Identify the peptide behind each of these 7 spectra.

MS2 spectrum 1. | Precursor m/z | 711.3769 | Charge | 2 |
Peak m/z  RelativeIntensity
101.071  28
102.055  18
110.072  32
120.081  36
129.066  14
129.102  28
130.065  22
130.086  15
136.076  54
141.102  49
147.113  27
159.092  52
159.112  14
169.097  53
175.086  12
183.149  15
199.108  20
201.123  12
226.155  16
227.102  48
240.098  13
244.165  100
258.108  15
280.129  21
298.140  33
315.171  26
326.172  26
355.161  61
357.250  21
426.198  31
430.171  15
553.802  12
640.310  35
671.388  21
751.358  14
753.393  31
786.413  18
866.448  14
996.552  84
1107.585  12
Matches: {"APEQPIDWQLPK": 0.99}
Mass error: +2.9 ppm
Explained intensity: 78%
Identified fragments:
- 101.07: imm(Q)
- 102.06: imm(E)
- 129.10: y1-H2O
- 130.09: y1-NH3
- 141.10: a2
- 147.11: y1
- 159.09: imm(W)
- 169.10: b2
- 199.11: internal PE-CO
- 226.16: y2-H2O
- 227.10: internal PE
- 240.10: internal EQ-H2O
- 244.17: y2
- 258.11: internal EQ
- 280.13: b3-H2O
- 298.14: b3
- 326.17: internal PID
- 355.16: internal PEQ
- 357.25: y3
- 426.20: b4
- 430.17: internal DWQ
- 553.80: y9-H2O(2+)
- 640.31: internal PIDWQ
- 671.39: y5
- 751.36: b7
- 753.39: internal PIDWQL
- 786.41: y6
- 996.55: y8
- 1107.59: y9-NH3

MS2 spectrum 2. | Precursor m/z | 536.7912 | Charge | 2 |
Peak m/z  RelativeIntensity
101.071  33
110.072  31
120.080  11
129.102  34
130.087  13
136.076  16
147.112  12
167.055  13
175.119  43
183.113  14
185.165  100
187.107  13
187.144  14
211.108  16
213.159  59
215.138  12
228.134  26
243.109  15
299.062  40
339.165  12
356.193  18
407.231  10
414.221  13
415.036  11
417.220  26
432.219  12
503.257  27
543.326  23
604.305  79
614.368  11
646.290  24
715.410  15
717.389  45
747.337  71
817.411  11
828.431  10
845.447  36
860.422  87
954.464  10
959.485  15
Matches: {"LNQLTAQER": 0.99}
Mass error: +0.5 ppm
Explained intensity: 35%
Identified fragments:
- 101.07: imm(Q)
- 175.12: y1
- 211.11: b2-NH3
- 228.13: b2
- 339.17: b3-NH3
- 356.19: b3
- 414.22: y7-H2O(2+)
- 432.22: y3
- 503.26: y4
- 604.31: y5
- 717.39: y6
- 845.45: y7
- 959.49: y8

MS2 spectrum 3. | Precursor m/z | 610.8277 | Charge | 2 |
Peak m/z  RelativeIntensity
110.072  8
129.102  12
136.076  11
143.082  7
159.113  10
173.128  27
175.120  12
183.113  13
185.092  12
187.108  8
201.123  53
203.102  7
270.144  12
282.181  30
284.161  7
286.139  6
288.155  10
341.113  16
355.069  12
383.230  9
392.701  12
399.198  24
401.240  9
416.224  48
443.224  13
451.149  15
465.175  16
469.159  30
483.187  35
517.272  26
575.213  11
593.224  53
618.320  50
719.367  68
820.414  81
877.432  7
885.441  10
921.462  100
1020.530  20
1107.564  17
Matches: {"LSVTTTTTPGSR": 0.99}
Mass error: +0.0 ppm
Explained intensity: 70%
Identified fragments:
- 159.11: internal SV-CO
- 173.13: a2
- 175.12: y1
- 183.11: b2-H2O
- 185.09: internal TT-H2O
- 187.11: internal SV
- 201.12: b2
- 203.10: internal TT
- 270.14: internal SVT-H2O
- 282.18: b3-H2O
- 288.16: internal SVT
- 383.23: b4-H2O
- 399.20: y4-NH3
- 401.24: b4
- 416.22: y4
- 517.27: y5
- 618.32: y6
- 719.37: y7
- 820.41: y8
- 921.46: y9
- 1020.53: y10
- 1107.56: y11

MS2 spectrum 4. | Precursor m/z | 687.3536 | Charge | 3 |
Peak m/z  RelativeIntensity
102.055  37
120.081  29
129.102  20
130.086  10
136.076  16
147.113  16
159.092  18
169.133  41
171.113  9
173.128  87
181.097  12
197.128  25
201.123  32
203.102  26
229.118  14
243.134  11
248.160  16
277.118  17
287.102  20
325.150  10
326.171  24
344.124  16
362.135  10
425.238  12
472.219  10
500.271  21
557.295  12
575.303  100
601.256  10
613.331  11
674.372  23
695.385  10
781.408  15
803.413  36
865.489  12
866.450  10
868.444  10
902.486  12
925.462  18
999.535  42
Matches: {"SISGPTFELEPVEVPTETK": 0.90}
Mass error: +1.4 ppm
Explained intensity: 73%
Identified fragments:
- 102.06: imm(E)
- 120.08: imm(F)
- 129.10: y1-H2O
- 130.09: y1-NH3
- 147.11: y1
- 169.13: internal PV-CO
- 173.13: a2
- 197.13: internal PV
- 201.12: b2
- 229.12: internal VE
- 243.13: internal EL
- 248.16: y2
- 277.12: internal FE
- 326.17: internal EPV
- 425.24: internal PVEV
- 500.27: y9(2+)
- 557.30: y5-H2O
- 575.30: y5
- 674.37: y6
- 803.41: y7
- 902.49: y8
- 999.54: y9

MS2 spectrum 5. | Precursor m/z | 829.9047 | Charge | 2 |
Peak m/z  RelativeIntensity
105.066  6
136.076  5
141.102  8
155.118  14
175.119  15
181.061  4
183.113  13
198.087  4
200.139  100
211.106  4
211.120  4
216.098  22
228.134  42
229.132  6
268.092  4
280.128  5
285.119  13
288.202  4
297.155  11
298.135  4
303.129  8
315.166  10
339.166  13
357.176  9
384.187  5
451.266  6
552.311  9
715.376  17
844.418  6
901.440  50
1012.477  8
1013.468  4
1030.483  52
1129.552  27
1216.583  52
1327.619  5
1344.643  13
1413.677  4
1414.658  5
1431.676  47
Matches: {"NISQSVEGEYTYLR": 0.99}
Mass error: +0.0 ppm
Explained intensity: 84%
Identified fragments:
- 136.08: imm(Y)
- 175.12: y1
- 198.09: internal SQ-H2O
- 200.14: a2
- 211.11: b2-NH3
- 216.10: internal SQ
- 228.13: b2
- 285.12: internal SQS-H2O
- 288.20: y2
- 297.16: b3-H2O
- 303.13: internal SQS
- 315.17: b3
- 451.27: y3
- 552.31: y4
- 715.38: y5
- 844.42: y6
- 901.44: y7
- 1012.48: y8-H2O
- 1030.48: y8
- 1129.55: y9
- 1216.58: y10
- 1327.62: y11-NH3
- 1344.64: y11
- 1414.66: y12-NH3
- 1431.68: y12

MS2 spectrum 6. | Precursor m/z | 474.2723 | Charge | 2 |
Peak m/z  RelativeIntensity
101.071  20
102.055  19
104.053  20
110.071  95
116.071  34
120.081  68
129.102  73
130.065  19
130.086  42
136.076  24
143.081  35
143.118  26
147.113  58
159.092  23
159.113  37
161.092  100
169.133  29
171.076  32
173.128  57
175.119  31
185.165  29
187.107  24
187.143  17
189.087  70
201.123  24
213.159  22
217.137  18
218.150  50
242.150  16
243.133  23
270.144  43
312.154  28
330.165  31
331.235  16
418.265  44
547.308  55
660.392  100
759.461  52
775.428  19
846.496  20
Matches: {"TSVLESIAK": 0.99}
Mass error: -3.7 ppm
Explained intensity: 64%
Identified fragments:
- 102.06: imm(E)
- 129.10: y1-H2O
- 130.09: y1-NH3
- 147.11: y1
- 159.11: internal SV-CO
- 161.09: a2
- 171.08: b2-H2O
- 185.17: internal VL-CO
- 187.11: internal SV
- 189.09: b2
- 201.12: y2-NH3
- 213.16: internal VL
- 218.15: y2
- 243.13: internal LE
- 270.14: b3-H2O
- 312.15: internal LES-H2O
- 330.17: internal LES
- 331.24: y3
- 418.27: y4
- 547.31: y5
- 660.39: y6
- 759.46: y7
- 846.50: y8

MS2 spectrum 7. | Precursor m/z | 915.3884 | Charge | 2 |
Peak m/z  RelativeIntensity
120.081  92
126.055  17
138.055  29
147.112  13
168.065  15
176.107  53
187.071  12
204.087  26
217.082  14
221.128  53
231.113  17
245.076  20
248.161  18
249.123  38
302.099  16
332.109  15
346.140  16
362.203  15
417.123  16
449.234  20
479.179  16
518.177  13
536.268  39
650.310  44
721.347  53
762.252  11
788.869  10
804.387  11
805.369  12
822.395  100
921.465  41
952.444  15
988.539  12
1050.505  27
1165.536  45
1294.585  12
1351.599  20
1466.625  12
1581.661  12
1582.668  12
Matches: {"FTDDGEDEVTANSSNTK": 0.99}
Mass error: +1.3 ppm
Explained intensity: 81%
Identified fragments:
- 120.08: imm(F)
- 147.11: y1
- 187.07: internal GE
- 217.08: internal TD
- 221.13: a2
- 231.11: b2-H2O
- 245.08: internal ED
- 248.16: y2
- 249.12: b2
- 302.10: internal DGE
- 332.11: internal TDD
- 346.14: b3-H2O
- 362.20: y3
- 417.12: internal DDGE
- 449.23: y4
- 479.18: b4
- 536.27: y5
- 650.31: y6
- 721.35: y7
- 762.25: b7-H2O
- 804.39: y8-H2O
- 805.37: y8-NH3
- 822.40: y8
- 921.47: y9
- 1050.51: y10
- 1165.54: y11
- 1294.59: y12
- 1351.60: y13
- 1466.63: y14
- 1581.66: y15
- 1582.67: y15 iso1

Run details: Source species: Drosophila melanogaster. Digestion protease: trypsin. These are HCD spectra acquired on Q Exactive.